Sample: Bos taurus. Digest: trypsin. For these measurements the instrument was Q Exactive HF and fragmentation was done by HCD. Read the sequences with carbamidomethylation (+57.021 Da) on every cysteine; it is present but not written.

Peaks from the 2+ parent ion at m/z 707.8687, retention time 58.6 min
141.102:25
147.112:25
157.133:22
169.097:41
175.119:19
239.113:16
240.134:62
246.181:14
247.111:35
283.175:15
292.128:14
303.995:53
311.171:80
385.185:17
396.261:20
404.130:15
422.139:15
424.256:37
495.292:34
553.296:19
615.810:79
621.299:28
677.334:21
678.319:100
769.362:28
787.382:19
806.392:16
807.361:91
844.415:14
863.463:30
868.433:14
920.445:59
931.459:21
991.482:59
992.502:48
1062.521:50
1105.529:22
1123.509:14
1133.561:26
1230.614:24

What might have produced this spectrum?
ALPAAAIEGPAYN(deam)R
Conf.: 90%

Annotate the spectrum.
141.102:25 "internal PA-CO"
147.112:25 "unassigned"
157.133:22 "a2"
169.097:41 "internal PA"
175.119:19 "y1"
239.113:16 "unassigned"
240.134:62 "internal PAA"
246.181:14 "unassigned"
247.111:35 "unassigned"
283.175:15 "unassigned"
292.128:14 "unassigned"
303.995:53 "unassigned"
311.171:80 "internal PAAA"
385.185:17 "unassigned"
396.261:20 "a5"
404.130:15 "unassigned"
422.139:15 "unassigned"
424.256:37 "b5"
495.292:34 "b6"
553.296:19 "internal PAAAIE"
615.810:79 "y12 2+"
621.299:28 "y5"
677.334:21 "unassigned"
678.319:100 "y6"
769.362:28 "unassigned"
787.382:19 "unassigned"
806.392:16 "unassigned"
807.361:91 "y7"
844.415:14 "unassigned"
863.463:30 "unassigned"
868.433:14 "unassigned"
920.445:59 "y8"
931.459:21 "unassigned"
991.482:59 "y9"
992.502:48 "unassigned"
1062.521:50 "y10"
1105.529:22 "unassigned"
1123.509:14 "unassigned"
1133.561:26 "y11"
1230.614:24 "y12"